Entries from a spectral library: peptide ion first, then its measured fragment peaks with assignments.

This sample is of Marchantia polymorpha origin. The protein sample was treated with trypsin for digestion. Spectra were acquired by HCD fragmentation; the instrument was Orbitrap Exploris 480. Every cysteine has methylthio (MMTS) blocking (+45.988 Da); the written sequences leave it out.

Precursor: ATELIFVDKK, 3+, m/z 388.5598
120.0806/100 "imm. F"
127.0864/17
129.1021/76 "y1-H2O"
129.5941/8 "y2-NH3²⁺"
130.0861/12 "y1-NH3"
140.0703/8
145.0970/56 "a2"
147.1126/26 "y1"
155.0813/23 "b2-H2O"
158.0600/9
168.0654/6
170.0597/6
173.0919/29 "b2"
174.0548/25
175.1188/11
185.0919/9
197.1282/16
199.1802/35 "internal LI-CO"
203.1024/41 "internal TE-CO"
213.0867/11 "internal TE-H2O"
215.1388/58 "internal EL-CO"
219.1490/17 "internal FV-CO"
225.1233/7 "internal EL-H2O"
226.1183/25
227.1750/12 "internal LI"
231.0973/60 "internal TE"
233.1646/11 "internal IF-CO"
241.0821/6
243.1336/28 "internal EL"
244.1285/42 "internal DK"
247.1438/8 "internal FV"
257.1969/10 "y2-H2O"
261.1596/15 "internal IF"
275.2073/73 "y2"
284.1236/28 "b3-H2O"
302.1340/16 "b3"
318.6889/7 "y5²⁺"
326.1714/5 "internal TEL-H2O"
333.1874/6
338.2072/7
343.1971/6 "internal VDK"
344.1809/20 "internal TEL"
354.1654/6
362.1705/15 "internal FVD"
372.2234/7 "y3-H2O"
374.2429/7 "internal LIF"
390.2340/43 "y3"
397.2074/11 "b4-H2O"
415.2182/11 "b4"
446.2720/11
487.2900/6 "y8-H2O²⁺"
489.3024/44 "y4"
490.2641/6 "internal FVDK"
533.2445/7
548.2855/7
549.2871/13
559.3552/8
604.2831/14
618.3599/5 "y5-H2O"
620.2784/6
636.3707/93 "y5"
646.3887/14
749.4545/46 "y6"
862.5382/18 "y7"
Match confidence: 99%

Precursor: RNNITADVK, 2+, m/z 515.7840
129.1020/23 "y1-H2O"
130.0860/19 "y1-NH3"
147.1125/34 "y1"
157.1083/2
173.0917/2 "internal TA"
187.0713/1 "internal AD"
187.1073/1
213.0863/1
228.1701/3 "y2-H2O"
229.1542/1 "y2-NH3"
235.6449/2
246.1807/33 "y2"
249.6427/1 "b4²⁺"
288.1183/3 "internal TAD"
291.1607/3 "b5-H2O²⁺"
300.1662/3 "b5²⁺"
326.6795/3 "b6-H2O²⁺"
343.2087/2
361.2074/2 "y3"
385.1934/3 "b3"
432.2452/1 "y4"
470.2833/3 "a4"
498.2766/6 "b4"
506.7788/1 "prec-H2O²⁺"
507.2731/2 "prec-NH3²⁺"
533.2929/1 "y5"
581.3141/2 "b5-H2O"
599.3246/4 "b5"
642.3672/3 "a6"
670.3614/6 "b6"
687.3872/2
696.3775/1
713.4038/8
741.3568/1
767.3777/1 "b7-H2O"
768.3618/10 "b7-NH3"
785.3884/100 "b7"
856.4637/2 "a8"
884.4566/7 "b8"
901.4833/2
902.4743/2
Match confidence: 99%